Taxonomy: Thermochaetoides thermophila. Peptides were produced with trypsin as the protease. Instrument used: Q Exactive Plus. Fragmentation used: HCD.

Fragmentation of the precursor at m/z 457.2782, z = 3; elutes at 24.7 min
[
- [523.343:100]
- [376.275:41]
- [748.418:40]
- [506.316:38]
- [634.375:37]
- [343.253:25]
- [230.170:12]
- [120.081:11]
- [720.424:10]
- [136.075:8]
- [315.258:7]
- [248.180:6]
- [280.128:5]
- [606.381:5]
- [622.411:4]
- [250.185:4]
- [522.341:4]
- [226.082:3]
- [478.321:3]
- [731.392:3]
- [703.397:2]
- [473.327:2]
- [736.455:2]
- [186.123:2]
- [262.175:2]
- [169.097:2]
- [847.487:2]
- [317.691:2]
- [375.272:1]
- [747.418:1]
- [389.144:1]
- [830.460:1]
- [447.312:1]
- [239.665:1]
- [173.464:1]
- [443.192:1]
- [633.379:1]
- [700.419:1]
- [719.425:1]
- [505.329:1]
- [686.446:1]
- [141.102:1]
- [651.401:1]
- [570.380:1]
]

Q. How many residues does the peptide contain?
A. A total of 7 residues.

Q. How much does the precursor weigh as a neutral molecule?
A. The expression (m/z − 1.00728) × 3 evaluates to 1368.813 Da.

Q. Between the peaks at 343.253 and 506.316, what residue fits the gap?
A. The spacing comes out at 163.063. That corresponds to tyrosine (Y), residue mass 163.063.

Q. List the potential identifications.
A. [TMT6plex]-IYQNVFK[TMT6plex]
Estimated confidence: near certain, 99%

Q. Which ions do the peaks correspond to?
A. 120.081: imm F | 136.075: imm Y | 230.170: intact tag | 262.175: y2++ | 315.258: a1+ | 343.253: b1+ | 376.275: y1+ | 478.321: a2+ | 505.329: y2-H2O+ | 506.316: b2+ | 523.343: y2+ | 606.381: a3+ | 622.411: y3+ | 634.375: b3+ | 719.425: y4-NH3+ | 720.424: a4+ | 731.392: b4-NH3+ | 736.455: y4+ | 748.418: b4+ | 830.460: b5-NH3+ | 847.487: b5+

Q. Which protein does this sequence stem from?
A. Citrate synthase (CTHT_0008530, G0S029, Chaetomium thermophilum), residues 225 to 231.

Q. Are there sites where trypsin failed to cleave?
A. Zero missed sites.

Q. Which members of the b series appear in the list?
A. b1, b2, b3, b4 and b5.

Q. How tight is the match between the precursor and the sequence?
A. The calculated m/z is 457.2796, so the error is -3.2 ppm.